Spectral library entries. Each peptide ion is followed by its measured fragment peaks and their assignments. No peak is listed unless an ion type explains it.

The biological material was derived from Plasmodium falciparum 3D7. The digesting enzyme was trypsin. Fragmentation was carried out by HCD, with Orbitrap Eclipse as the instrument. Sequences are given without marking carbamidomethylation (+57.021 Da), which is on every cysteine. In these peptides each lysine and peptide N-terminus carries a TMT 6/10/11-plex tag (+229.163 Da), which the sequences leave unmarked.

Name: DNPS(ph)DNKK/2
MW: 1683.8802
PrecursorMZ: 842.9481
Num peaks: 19
230.1700 67 cleaved tag
345.1971 36 b1
376.2757 13 y1
431.2452 17 a2
442.2133 3 b2-NH3
459.2401 30 b2
516.3165 4 y5-H3PO4++
556.2930 4 b3
564.8427 10 y6-H3PO4++
621.8639 9 y7-H3PO4++
625.3145 5 b4-H3PO4
733.5338 6 y2
740.3413 17 b5-H3PO4
793.9590 100 prec-H3PO4++
847.5763 29 y3
962.6029 6 y4
1031.6245 7 y5-H3PO4
1128.6770 19 y6-H3PO4
1242.7202 9 y7-H3PO4
Certainty: 0.99